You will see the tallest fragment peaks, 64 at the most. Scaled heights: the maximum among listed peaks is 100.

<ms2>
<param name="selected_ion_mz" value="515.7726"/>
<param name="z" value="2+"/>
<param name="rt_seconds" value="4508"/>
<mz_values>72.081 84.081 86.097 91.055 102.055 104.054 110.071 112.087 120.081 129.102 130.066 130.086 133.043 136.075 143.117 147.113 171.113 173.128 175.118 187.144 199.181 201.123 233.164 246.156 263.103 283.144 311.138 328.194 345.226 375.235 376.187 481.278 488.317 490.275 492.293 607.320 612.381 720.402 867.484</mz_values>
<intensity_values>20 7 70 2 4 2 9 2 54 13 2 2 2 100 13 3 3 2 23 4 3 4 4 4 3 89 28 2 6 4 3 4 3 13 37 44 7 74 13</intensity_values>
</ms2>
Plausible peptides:
1. YFIDFVAR 0.99
Elemental formula: C51H71N11O12 | Calculated mass: 1029.5284 Da | Mass error: +2.2 ppm | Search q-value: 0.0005 | Source protein: Kininogen-1 (KNG1, P01042) | Position in protein: 317-324 | Organism: Homo sapiens | Measured neutral mass: 1029.531 Da
Peak labels:
175.12 → y1
246.16 → y2
345.23 → y3
492.29 → y4
607.32 → y5
720.40 → y6
311.14 → b2
328.19 → y3-NH3
283.14 → a2
143.12 → VA-CO internal
171.11 → VA internal
263.10 → DF internal
376.19 → FID internal
72.08 → V immonium
86.10 → L/I immonium
112.09 → R-NH3 immonium
120.08 → F immonium
136.08 → Y immonium

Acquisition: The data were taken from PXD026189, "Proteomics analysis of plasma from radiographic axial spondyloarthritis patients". The sample derives from Homo sapiens. Plasma depleted of six abundant proteins (Hu6 affinity cartridge), short SDS-PAGE migration, single band excised, trypsin digestion, label-free LC-MS/MS on Q Exactive HF. Sample details: material: depleted plasma; time: baseline; treatment: none (pre-treatment); clinical group: axial spondyloarthritis, responder. Peptides were produced with trypsin as the protease. Instrument of acquisition: Q Exactive HF.